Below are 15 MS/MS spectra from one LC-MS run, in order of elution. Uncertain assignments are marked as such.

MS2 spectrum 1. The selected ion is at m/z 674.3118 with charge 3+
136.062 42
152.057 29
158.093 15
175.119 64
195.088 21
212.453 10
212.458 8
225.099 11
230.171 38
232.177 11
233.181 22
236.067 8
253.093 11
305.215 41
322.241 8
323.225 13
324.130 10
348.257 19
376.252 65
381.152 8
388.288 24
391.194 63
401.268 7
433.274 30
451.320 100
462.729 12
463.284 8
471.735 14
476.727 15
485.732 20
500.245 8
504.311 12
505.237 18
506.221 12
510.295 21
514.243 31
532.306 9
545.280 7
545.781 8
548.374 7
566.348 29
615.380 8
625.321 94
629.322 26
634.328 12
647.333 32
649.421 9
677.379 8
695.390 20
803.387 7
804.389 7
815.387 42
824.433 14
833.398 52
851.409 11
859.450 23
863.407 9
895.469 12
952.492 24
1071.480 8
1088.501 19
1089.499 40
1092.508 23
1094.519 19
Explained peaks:
451.320	y1
566.348	y2
695.390	y3
824.433	y4
895.469	y5
952.492	y6
545.280	y7^2
376.252	b1
463.284	b2
677.379	y3-H2O
532.306	b3-H3PO4
647.333	b4-H3PO4
833.398	b6-H3PO4
485.732	b7-H3PO4^2
514.243	b8-H3PO4^2
348.257	a1
324.130	int(ADH)
381.152	int(ADHG)
305.215	intact tag
545.781	y7^2+i
Putative peptide: (+304.21)-ASS(+79.97)DADHGAEEDK(+304.21) selected as M+1 (high)
Theoretical neutral mass: 2018.9079 Da

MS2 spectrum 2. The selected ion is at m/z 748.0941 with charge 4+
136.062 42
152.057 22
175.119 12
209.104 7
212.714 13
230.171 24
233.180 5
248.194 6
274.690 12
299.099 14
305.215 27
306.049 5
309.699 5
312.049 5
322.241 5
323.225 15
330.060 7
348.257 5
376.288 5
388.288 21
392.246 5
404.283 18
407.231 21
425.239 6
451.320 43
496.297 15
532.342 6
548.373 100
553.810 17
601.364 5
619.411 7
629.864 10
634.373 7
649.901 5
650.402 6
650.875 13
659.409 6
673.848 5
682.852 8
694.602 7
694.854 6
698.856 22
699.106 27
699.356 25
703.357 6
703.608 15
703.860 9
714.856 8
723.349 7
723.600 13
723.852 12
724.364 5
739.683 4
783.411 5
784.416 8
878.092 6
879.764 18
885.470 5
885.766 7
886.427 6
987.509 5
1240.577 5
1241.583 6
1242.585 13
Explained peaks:
451.320	y1
548.373	y2
274.690	y2^2
496.297	y6^2
553.810	y7^2
682.852	y9^2
404.283	b1
532.342	b2
659.409	y3-H2O
673.848	y9-H2O^2
601.364	b3-H3PO4
987.509	b6-H3PO4
376.288	a1
723.349	parent-H3PO4^4
305.215	intact tag
723.600	parent-H3PO4^4+i
723.852	parent-H3PO4^4+2i
Putative peptide: (+304.21)-VQS(+79.97)QEETRS(+79.97)DEEDRASEPK(+304.21) selected as M+1 (low); or (+304.21)-VQS(+79.97)QEET(+79.97)RSDEEDRASEPK(+304.21) selected as M+1 (very low); or (+304.21)-VQS(+79.97)QEETRSDEEDRAS(+79.97)EPK(+304.21) selected as M+1 (very low)
The peaks do not settle the modification site.

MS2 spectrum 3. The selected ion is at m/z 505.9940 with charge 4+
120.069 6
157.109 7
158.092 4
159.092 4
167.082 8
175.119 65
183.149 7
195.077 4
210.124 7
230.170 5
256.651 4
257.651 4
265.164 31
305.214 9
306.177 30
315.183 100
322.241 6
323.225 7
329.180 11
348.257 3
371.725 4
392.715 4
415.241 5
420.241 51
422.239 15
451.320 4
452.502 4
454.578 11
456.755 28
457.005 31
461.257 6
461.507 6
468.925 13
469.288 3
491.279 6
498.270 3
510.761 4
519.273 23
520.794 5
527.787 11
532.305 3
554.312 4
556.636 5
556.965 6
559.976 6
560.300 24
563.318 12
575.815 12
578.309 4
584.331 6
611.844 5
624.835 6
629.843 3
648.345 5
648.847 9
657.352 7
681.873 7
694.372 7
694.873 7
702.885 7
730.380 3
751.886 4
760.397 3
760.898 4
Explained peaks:
175.119	y1
265.164	y4^2
420.241	b1
491.279	b2
157.109	y1-H2O
158.092	y1-NH3
415.241	y3-NH3
256.651	y4-NH3^2
392.715	y6-H3PO4^2
527.787	y8-H3PO4^2
584.331	y9-H3PO4^2
751.886	y12-H3PO4^2
560.300	b3-H3PO4
657.352	b4-H3PO4
520.794	b7-H3PO4^2
159.092	imm. W
305.214	intact tag
Putative peptide: (+304.21)-DAS(+79.97)PINRWS(+79.97)PTRR selected as M+1 (high)
Theoretical neutral mass: 2018.9413 Da

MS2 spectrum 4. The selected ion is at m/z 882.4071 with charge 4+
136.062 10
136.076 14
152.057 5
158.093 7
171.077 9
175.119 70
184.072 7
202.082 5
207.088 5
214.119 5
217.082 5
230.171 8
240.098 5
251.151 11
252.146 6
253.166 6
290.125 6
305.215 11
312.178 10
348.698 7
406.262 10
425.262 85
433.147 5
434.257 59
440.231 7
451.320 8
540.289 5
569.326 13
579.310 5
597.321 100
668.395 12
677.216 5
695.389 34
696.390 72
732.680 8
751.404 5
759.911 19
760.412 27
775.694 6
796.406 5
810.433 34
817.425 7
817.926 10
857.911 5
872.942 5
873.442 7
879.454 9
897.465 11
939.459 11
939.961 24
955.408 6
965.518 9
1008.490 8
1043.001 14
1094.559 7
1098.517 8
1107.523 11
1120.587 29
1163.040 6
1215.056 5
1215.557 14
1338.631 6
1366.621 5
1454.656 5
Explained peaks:
175.119	y1
312.178	y2
425.262	y3
540.289	y4
796.406	y6
1120.587	y9
695.389	y11^2
759.911	y12^2
817.425	y13^2
939.459	y15^2
434.257	b1
597.321	b2
696.390	b3
810.433	b4
897.465	b5
158.093	y1-NH3
751.404	y12-NH3^2
872.942	y14-H2O^2
1043.001	y17-NH3^2
1107.523	y18-NH3^2
1215.056	y20-H3PO4^2
579.310	b2-H2O
879.454	b5-H2O
406.262	a1
569.326	a2
668.395	a3
184.072	int(NS-H2O)
202.082	int(NS)
214.119	int(VN)
217.082	int(ES)
251.151	int(LH)
136.076	imm. Y
305.215	intact tag
760.412	y12^2+i
817.926	y13^2+i
873.442	y14-H2O^2+i
939.961	y15^2+i
1215.557	y20-H3PO4^2+i
Putative peptide: (+304.21)-EYVNSTS(+79.97)EESHDEDEIRPVQQQDLHR selected as M+2 (low); or (+304.21)-EYVNSTSEES(+79.97)HDEDEIRPVQQQDLHR selected as M+2 (low); or (+304.21)-EYVNST(+79.97)SEESHDEDEIRPVQQQDLHR selected as M+2 (very low)
The peaks do not settle the modification site.

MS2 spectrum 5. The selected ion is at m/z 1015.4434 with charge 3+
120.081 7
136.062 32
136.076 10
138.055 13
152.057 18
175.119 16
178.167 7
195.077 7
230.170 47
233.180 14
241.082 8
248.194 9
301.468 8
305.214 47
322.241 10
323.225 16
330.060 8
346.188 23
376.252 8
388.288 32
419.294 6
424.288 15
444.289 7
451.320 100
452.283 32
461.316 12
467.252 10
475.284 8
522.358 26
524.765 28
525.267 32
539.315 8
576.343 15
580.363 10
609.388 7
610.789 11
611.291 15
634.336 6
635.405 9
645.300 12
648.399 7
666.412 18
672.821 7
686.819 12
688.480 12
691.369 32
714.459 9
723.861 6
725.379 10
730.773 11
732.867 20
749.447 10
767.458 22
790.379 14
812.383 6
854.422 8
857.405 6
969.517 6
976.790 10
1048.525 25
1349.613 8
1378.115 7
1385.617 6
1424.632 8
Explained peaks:
451.320	y1
522.358	y2
609.388	y3
666.412	y4
767.458	y5
969.517	y7
461.316	b1
576.343	b2
691.369	b3
346.188	b3^2
467.252	b5^2
1048.525	b6
524.765	b6^2
610.789	b8^2
648.399	y4-H2O
749.447	y5-H2O
645.300	b9-H3PO4^2
305.214	intact tag
525.267	b6^2+i
611.291	b8^2+i
Putative peptide: (+304.21)-RDDIEDGDS(+79.97)M(+15.99)IS(+79.97)SATSDTGSAK(+304.21) selected as M+2 (very low); or (+304.21)-RDDIEDGDS(+79.97)M(+15.99)ISS(+79.97)ATSDTGSAK(+304.21) selected as M+2 (very low); or (+304.21)-RDDIEDGDS(+79.97)M(+15.99)ISSAT(+79.97)SDTGSAK(+304.21) selected as M+2 (very low)
The peaks do not settle the modification site.

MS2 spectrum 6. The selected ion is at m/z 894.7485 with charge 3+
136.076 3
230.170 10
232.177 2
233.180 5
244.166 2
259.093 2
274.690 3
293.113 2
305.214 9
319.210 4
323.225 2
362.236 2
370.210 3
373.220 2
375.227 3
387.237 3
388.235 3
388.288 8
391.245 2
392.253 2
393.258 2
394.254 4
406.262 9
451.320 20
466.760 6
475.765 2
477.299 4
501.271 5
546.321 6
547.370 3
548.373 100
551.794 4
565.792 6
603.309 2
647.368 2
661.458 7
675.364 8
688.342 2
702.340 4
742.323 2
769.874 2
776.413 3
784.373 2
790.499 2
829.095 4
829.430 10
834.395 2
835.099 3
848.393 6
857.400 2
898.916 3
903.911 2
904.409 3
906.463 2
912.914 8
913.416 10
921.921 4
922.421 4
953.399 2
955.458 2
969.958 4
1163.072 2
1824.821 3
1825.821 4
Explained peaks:
451.320	y1
548.373	y2
274.690	y2^2
661.458	y3
790.499	y4
406.262	b1
477.299	b2
387.237	y4-NH3^2
546.321	b3-H3PO4
675.364	b4-H3PO4
776.413	b5-H3PO4
466.760	b6-H3PO4^2
603.309	b9-H3PO4^2
259.093	int(EE)
136.076	imm. Y
305.214	intact tag
Putative peptide: (+304.21)-TAS(+79.97)ETRSEGSEY(+79.97)EEIPK(+304.21) selected as M+1 (low); or (+304.21)-TAS(+79.97)ETRSEGS(+79.97)EYEEIPK(+304.21) selected as M+1 (very low)
The peaks do not settle the modification site.

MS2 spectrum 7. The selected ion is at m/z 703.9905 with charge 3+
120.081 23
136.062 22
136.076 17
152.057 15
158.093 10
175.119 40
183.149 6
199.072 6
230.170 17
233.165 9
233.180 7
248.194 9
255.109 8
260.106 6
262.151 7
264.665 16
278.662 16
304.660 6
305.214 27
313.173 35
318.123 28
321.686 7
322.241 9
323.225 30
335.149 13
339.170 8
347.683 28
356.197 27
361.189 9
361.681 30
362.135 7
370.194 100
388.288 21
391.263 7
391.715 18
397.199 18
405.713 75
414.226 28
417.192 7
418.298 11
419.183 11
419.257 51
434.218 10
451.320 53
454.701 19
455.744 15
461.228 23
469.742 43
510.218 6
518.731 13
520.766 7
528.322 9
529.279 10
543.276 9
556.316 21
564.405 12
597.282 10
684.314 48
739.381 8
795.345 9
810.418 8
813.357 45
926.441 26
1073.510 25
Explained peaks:
175.119	y1
335.149	y2
434.218	y3
597.282	y4
684.314	y5
813.357	y6
926.441	y7
1073.510	y8
419.257	b1
556.316	b2
278.662	b2^2
419.183	b4^2
454.701	b5^2
518.731	b6^2
158.093	y1-NH3
318.123	y2-NH3
417.192	y3-NH3
795.345	y6-H2O
313.173	b3-H3PO4^2
739.381	b4-H3PO4
370.194	b4-H3PO4^2
810.418	b5-H3PO4
405.713	b5-H3PO4^2
469.742	b6-H3PO4^2
510.218	b6-NH3^2
543.276	b7-H3PO4^2
391.263	a1
528.322	a2
260.106	int(VC(+57.02))
120.081	imm. F
136.076	imm. Y
305.214	intact tag
Putative peptide: (+304.21)-NHS(+79.97)NAQFIESYVC(+57.02)R selected as M+1 (high)
Theoretical neutral mass: 2107.9471 Da

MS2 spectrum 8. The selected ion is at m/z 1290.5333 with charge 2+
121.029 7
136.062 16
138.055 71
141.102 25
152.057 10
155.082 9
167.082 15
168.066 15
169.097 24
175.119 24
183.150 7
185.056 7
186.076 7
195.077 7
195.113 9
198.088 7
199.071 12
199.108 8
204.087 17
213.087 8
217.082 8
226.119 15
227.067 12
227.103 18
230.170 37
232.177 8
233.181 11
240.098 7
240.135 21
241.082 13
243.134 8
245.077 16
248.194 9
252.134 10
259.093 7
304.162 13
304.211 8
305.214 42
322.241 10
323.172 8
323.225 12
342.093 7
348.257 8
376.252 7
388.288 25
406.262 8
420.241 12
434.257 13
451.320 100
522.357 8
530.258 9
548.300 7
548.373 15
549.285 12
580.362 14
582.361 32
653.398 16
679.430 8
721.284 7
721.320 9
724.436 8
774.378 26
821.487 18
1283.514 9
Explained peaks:
175.119	y1
304.162	y2
530.258	y4
774.378	y6
434.257	b1
549.285	b2
406.262	a1
305.214	intact tag
Putative peptide: (+304.21)-EDN(+0.98)S(+79.97)SEEEEEIEPFPEER selected as M+1 (low); or (+304.21)-EDNS(+79.97)SEEEEEIEPFPEER selected as M+2 (very low); or (+304.21)-EDNSS(+79.97)EEEEEIEPFPEER selected as M+2 (very low)

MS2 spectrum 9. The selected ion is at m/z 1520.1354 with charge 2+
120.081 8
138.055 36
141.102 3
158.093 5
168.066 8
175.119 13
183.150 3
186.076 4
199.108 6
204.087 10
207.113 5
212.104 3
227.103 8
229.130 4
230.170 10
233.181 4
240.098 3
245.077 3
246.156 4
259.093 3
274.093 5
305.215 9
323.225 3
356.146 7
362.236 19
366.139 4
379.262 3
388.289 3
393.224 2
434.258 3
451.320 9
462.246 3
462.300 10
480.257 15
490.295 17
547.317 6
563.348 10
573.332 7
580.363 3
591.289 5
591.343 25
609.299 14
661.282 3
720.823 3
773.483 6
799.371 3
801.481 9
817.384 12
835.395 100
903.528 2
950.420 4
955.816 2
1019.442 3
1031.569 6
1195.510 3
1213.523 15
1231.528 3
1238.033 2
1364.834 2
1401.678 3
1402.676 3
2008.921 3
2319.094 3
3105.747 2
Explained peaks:
175.119	y1
246.156	y2
393.224	y3
480.257	y4
609.299	y5
835.395	y7
950.420	y8
362.236	b1
490.295	b2
591.343	b3
801.481	b5
1031.569	b7
158.093	y1-NH3
229.130	y2-NH3
462.246	y4-H2O
591.289	y5-H2O
817.384	y7-H2O
1019.442	y9-H3PO4
1213.523	y11-H3PO4
573.332	b3-H2O
1401.678	b11-H3PO4
462.300	a2
563.348	a3
773.483	a5
199.108	int(TP)
227.103	int(PE)
245.077	int(ED)
259.093	int(EE)
356.146	int(PEE)
661.282	int(PEESFA)
120.081	imm. F
305.215	intact tag
1402.676	b11-H3PO4+i
Putative peptide: (+304.21)-GQTPLTEGS(+79.97)EDLDGHS(+79.97)DPEESFAR selected as M+1 (high)
Theoretical neutral mass: 3037.2552 Da

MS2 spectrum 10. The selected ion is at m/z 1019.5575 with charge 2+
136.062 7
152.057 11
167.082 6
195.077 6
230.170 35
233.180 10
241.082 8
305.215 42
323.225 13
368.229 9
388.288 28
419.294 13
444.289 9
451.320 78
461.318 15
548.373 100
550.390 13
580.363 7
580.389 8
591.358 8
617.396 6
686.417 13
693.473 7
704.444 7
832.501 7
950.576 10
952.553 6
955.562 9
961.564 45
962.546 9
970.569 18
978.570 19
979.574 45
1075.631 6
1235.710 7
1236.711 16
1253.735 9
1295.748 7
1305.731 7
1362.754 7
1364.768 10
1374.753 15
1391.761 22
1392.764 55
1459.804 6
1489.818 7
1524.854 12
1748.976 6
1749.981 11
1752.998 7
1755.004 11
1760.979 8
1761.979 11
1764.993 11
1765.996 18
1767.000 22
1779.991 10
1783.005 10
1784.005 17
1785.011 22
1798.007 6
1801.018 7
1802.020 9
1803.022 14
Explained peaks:
451.320	y1
548.373	y2
461.318	b1
978.570	b5
1235.710	b8
617.396	y3-H3PO4
961.564	y7-H3PO4
591.358	b2-NH3
704.444	b3-NH3
832.501	b4-NH3
1391.761	b10-H3PO4
580.389	a2
693.473	a3
950.576	a5
305.215	intact tag
979.574	b5+i
1236.711	b8+i
1392.764	b10-H3PO4+i
Putative peptide: (+304.21)-RFIQELSGSS(+79.97)PK(+304.21) selected as M+1 (fairly high)
Theoretical neutral mass: 2036.0953 Da

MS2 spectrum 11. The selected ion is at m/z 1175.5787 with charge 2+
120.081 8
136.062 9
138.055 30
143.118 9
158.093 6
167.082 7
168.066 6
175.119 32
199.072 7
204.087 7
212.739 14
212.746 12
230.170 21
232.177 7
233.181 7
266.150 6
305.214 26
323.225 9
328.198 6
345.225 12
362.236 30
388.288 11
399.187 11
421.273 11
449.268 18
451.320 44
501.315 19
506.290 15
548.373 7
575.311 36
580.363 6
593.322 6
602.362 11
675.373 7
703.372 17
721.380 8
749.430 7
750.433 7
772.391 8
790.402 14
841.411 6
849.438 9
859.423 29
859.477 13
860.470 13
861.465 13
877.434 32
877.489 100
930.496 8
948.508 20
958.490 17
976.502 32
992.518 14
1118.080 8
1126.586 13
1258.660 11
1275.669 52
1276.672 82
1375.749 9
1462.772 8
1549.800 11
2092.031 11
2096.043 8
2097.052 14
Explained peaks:
175.119	y1
345.225	y3
501.315	y5
602.362	y6
749.430	y7
877.489	y8
992.518	y9
1275.669	y12
362.236	b1
449.268	b2
506.290	b3
593.322	b4
721.380	b5
158.093	y1-NH3
328.198	y3-NH3
859.477	y8-H2O
860.470	y8-NH3
575.311	b4-H2O
703.372	b5-H2O
790.402	b6-H3PO4
877.434	b7-H3PO4
976.502	b8-H3PO4
421.273	a2
399.187	int(PSVD)
120.081	imm. F
305.214	intact tag
750.433	y7+i
1276.672	y12+i
Putative peptide: (+304.21)-GSGSQS(+79.97)SVPSVDQFTGVGIR selected as M+1 (low); or (+304.21)-GSGSQSS(+79.97)VPSVDQFTGVGIR selected as M+1 (low)
The peaks do not settle the modification site.

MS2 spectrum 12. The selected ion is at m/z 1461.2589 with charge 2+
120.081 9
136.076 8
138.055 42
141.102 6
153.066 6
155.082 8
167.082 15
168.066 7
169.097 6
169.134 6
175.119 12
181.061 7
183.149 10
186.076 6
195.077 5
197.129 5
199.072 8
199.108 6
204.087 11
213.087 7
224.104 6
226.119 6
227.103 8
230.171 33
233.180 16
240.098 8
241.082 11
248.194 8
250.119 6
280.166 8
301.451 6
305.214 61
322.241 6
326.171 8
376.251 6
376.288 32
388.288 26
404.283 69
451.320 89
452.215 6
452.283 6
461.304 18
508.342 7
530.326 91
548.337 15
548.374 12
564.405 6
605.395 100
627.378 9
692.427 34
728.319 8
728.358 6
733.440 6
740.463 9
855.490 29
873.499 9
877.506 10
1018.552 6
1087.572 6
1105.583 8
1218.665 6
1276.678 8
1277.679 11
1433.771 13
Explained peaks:
451.320	y1
508.342	y2
605.395	y3
692.427	y4
877.506	y6
1276.678	y10
404.283	b1
461.304	b2
530.326	b3-H3PO4
627.378	b4-H3PO4
740.463	b5-H3PO4
855.490	b6-H3PO4
1018.552	b7-H3PO4
1105.583	b8-H3PO4
1218.665	b9-H3PO4
376.288	a1
155.082	int(PG)
326.171	int(PLD)
136.076	imm. Y
305.214	intact tag
1277.679	y10+i
Putative peptide: (+304.21)-VGS(+79.97)PLDYSLVDLPSTNGQSPGK(+304.21) selected as M+2 (fairly high)
Theoretical neutral mass: 2918.4924 Da

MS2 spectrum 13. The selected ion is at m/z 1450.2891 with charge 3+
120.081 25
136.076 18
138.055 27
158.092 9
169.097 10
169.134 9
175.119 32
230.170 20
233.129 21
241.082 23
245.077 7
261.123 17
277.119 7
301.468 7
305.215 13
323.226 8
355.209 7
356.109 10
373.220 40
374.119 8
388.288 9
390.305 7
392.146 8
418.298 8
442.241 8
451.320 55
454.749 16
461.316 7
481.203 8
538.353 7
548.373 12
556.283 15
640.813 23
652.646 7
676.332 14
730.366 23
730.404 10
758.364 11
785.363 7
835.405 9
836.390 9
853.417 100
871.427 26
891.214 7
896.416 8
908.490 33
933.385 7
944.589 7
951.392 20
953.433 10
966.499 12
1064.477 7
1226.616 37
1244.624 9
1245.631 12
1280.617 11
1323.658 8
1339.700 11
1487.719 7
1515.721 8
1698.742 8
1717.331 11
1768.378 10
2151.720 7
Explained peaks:
175.119	y1
373.220	y3
951.392	y8
1064.477	y9
461.316	b1
908.490	b5
454.749	b5^2
1280.617	b8
640.813	b8^2
676.332	b9^2
953.433	b13^2
1698.742	b26^2
158.092	y1-NH3
355.209	y3-H2O
442.241	y4-H3PO4
556.283	y5-H3PO4
853.417	y8-H3PO4
933.385	y8-H2O
966.499	y9-H3PO4
1226.616	y11-H3PO4
1339.700	y12-H3PO4
169.097	int(PA)
233.129	int(PY-CO)
245.077	int(DE)
261.123	int(PY)
277.119	int(FE)
356.109	int(DEE-H2O)
374.119	int(DEE)
392.146	int(FDE)
120.081	imm. F
136.076	imm. Y
305.215	intact tag
Putative peptide: (+304.21)-RANFDEENAYFEDEEEDSSNVDLPYIPAENS(+79.97)PTR selected as M+2 (low); or (+304.21)-RANFDEENAYFEDEEEDSSN(+0.98)VDLPYIPAENS(+79.97)PTR selected as M+1 (low)
Either deamidation, or the instrument picked a heavier isotope.

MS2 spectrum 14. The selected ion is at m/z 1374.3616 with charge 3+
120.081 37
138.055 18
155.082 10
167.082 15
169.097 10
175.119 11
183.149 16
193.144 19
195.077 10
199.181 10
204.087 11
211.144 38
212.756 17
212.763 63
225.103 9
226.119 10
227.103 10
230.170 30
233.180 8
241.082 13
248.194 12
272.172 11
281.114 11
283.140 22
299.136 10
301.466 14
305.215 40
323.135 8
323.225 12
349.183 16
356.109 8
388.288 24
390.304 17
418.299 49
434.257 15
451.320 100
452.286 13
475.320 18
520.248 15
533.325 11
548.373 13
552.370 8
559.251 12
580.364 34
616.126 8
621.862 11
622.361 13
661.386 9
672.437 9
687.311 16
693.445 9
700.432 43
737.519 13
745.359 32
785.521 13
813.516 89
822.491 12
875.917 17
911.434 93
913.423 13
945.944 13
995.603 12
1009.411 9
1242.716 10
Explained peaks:
175.119	y1
349.183	y3
520.248	y5
745.359	y7
1009.411	y9
418.299	b1
475.320	b2
700.432	b4
813.516	b5
1242.716	b9
911.434	y9-H3PO4
390.304	a1
672.437	a4
785.521	a5
283.140	int(GPQ)
452.286	int(PLIQ)
559.251	int(PANFE)
687.311	int(PANFEQ)
120.081	imm. F
305.215	intact tag
Putative peptide: (+304.21)-LGPQLPANFEQVC(+57.02)VPLIQSTISVDSIPS(+79.97)PQGNSSR selected as M+1 (medium); or (+304.21)-LGPQLPANFEQVC(+57.02)VPLIQ(+0.98)STISVDSIPS(+79.97)PQGNSSR (very low); or (+304.21)-LGPQLPANFEQ(+0.98)VC(+57.02)VPLIQSTISVDSIPS(+79.97)PQGNSSR (very low)
Either deamidation, or the instrument picked a heavier isotope.

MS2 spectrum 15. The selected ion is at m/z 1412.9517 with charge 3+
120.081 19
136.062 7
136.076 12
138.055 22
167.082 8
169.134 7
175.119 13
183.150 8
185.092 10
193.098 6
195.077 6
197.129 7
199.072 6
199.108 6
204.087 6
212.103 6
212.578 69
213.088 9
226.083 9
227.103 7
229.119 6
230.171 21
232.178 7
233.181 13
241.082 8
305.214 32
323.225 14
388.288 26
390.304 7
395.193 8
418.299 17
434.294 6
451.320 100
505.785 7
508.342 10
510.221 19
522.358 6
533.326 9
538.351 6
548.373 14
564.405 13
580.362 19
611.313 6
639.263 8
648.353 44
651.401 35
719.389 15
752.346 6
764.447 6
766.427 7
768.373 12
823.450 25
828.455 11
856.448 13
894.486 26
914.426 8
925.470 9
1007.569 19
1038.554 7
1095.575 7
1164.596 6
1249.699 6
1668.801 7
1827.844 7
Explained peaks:
451.320	y1
580.362	y2
651.401	y3
766.427	y4
823.450	y5
894.486	y6
1007.569	y7
1249.699	y9
418.299	b1
533.326	b2
648.353	b3
719.389	b4
856.448	b5
434.294	y1-NH3
925.470	b6-H3PO4
1038.554	b7-H3PO4
1095.575	b8-H3PO4
390.304	a1
828.455	a5
199.108	int(EP-CO)
227.103	int(EP)
229.119	int(LD)
136.076	imm. Y
305.214	intact tag
Putative peptide: (+304.21)-LDDAHS(+79.97)LGS(+79.97)GAGEGYEPIS(+79.97)DDELDEILAGDAEK(+304.21) (very low); or (+304.21)-LDDAHS(+79.97)LGSGAGEGY(+79.97)EPIS(+79.97)DDELDEILAGDAEK(+304.21) (very low); or (+304.21)-LDDAHS(+79.97)LGS(+79.97)GAGEGY(+79.97)EPISDDELDEILAGDAEK(+304.21) (very low); or (+304.21)-LDDAHSLGS(+79.97)GAGEGY(+79.97)EPIS(+79.97)DDELDEILAGDAEK(+304.21) (very low)
The peaks do not settle the modification site.

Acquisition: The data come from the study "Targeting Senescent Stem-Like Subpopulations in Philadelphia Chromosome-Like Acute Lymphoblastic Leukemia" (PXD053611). The sample is from Mus musculus. The study looks for mechanisms of therapeutic escape in CRLF2-rearranged Ph-like acute lymphoblastic leukemia patient-derived xenografts treated in vivo with the JAK inhibitor ruxolitinib. Leukemia cells harvested at five treatment timepoints from two xenograft models were combined in one TMT16 phosphoproteomics pool. The pool was fractionated, and each run is one fraction. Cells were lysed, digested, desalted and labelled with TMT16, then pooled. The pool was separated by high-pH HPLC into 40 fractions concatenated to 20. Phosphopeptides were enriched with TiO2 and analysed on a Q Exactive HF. The sample: run type: fraction series; material: leukemia cells from xenograft; health: CRLF2-rearranged Ph-like B-cell acute lymphoblastic leukemia; treatment: ruxolitinib in vivo; extract: TiO2 phosphopeptide enrichment; mixed channels: ruxolitinib 0, 3, 7, 28, 56 days in two xenograft models; fraction: 6. The protease here was trypsin. Fragmentation by HCD; spectra measured on Q Exactive HF.